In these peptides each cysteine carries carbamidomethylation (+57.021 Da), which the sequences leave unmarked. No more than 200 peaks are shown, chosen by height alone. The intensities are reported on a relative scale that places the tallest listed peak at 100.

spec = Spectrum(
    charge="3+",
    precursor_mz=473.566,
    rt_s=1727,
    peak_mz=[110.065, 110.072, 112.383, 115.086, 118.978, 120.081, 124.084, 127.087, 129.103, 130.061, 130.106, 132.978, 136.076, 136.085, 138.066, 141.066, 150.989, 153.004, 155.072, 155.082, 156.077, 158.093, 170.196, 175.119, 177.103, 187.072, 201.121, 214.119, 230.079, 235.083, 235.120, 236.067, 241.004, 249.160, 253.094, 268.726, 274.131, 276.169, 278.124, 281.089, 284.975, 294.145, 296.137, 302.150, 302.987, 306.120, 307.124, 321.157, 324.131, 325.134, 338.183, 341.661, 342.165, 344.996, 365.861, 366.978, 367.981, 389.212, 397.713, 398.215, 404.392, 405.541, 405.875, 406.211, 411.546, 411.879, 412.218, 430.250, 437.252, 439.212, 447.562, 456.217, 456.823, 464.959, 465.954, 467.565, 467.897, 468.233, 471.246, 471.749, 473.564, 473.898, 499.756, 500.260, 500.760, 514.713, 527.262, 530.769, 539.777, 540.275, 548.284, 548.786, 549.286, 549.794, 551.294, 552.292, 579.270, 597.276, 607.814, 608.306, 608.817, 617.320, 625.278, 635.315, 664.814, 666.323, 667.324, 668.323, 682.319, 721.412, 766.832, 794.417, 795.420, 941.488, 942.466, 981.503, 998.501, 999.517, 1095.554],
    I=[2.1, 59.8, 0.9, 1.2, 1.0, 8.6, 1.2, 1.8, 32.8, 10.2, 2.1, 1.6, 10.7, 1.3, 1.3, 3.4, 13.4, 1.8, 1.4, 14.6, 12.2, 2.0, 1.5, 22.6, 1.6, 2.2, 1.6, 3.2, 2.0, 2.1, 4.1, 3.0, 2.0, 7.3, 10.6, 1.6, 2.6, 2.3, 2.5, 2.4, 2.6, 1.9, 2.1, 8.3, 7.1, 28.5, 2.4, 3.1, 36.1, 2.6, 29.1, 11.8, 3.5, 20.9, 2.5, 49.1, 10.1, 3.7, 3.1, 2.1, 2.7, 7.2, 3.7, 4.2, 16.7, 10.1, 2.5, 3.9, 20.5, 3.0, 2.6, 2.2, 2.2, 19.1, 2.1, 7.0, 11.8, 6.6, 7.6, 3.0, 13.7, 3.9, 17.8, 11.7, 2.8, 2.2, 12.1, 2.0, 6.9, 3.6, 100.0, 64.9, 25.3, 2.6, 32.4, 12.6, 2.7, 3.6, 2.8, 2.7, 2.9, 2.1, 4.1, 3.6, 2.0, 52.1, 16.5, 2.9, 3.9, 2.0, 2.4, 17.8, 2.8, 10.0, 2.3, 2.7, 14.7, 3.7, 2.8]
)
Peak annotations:
* 110.072 = imm H
* 120.081 = imm F
* 127.087 = int(PG-CO)
* 136.076 = imm Y
* 155.082 = int(PG)
* 158.093 = y1-NH3
* 175.119 = y1
* 187.072 = b2
* 214.119 = int(NV)
* 230.079 = int(DN)
* 235.120 = int(HP)
* 253.094 = int(DH)
* 276.169 = int(FK)
* 296.137 = a3
* 302.150 = int(PGF)
* 306.120 = b3-H2O
* 307.124 = b3-H2O+i
* 321.157 = y2-NH3
* 324.131 = b3
* 325.134 = b3+i
* 338.183 = y2
* 365.861 = y9^3
* 397.713 = y6^2
* 398.215 = y6^2+i
* 411.546 = y10^3
* 411.879 = y10^3+i
* 412.218 = y10^3+2i
* 430.250 = int(PGFK)
* 437.252 = y3
* 439.212 = int(HPGF)
* 467.565 = p-H2O^3
* 467.897 = p-H2O^3+i
* 468.233 = p-H2O^3+2i
* 471.246 = y7^2
* 471.749 = y7^2+i
* 473.564 = p^3
* 473.898 = p^3+i
* 499.756 = y8^2
* 500.260 = y8^2+i
* 500.760 = y8^2+2i
* 548.284 = y9^2
* 548.786 = y9^2+i
* 549.286 = y9^2+2i
* 551.294 = y4
* 597.276 = a6
* 607.814 = y10-H2O^2
* 608.306 = y10-NH3^2
* 625.278 = b6
* 666.323 = y5
* 667.324 = y5+i
* 668.323 = y5+2i
* 794.417 = y6
* 795.420 = y6+i
* 941.488 = y7
* 998.501 = y8
* 1095.554 = y9
Peptide: ADHPGFKDNVYR (almost certain)
Matched intensity: 69%
Backbone bonds with an ion: 10 of 11
Measured neutral mass: 1417.676 Da
Stretches of unproven order: A1-D2

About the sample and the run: The analysed material came from Homo sapiens. Peptide fragmentation: HCD.